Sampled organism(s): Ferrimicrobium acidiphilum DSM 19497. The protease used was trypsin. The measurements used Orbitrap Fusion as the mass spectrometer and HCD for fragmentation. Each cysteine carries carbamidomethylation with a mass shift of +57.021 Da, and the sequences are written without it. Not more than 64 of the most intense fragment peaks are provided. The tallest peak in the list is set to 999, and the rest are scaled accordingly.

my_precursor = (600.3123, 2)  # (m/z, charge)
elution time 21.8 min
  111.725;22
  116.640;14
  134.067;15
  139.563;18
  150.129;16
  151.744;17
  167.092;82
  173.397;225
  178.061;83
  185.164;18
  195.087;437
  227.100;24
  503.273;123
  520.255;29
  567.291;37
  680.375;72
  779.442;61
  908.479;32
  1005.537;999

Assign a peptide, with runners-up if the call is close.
{"GHPEVLAASYR": 0.99}

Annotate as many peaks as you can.
ion	m/z
a2	167.092
b2	195.087
y9^2	503.273
b5	520.255
y5	567.291
y6	680.375
y7	779.442
y8	908.479
y9	1005.537

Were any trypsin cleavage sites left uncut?
No missed sites.

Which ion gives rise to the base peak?
The ion y9 gives the peak at m/z 1005.537; it corresponds to the last 9 residues (PEVLAASYR), charge 1+.

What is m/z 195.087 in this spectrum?
At m/z 195.087 the ion is b2, which denotes the first 2 residues (GH), charge 1+.

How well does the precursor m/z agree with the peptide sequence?
m/z (calc) = 600.3120; error = +0.5 ppm.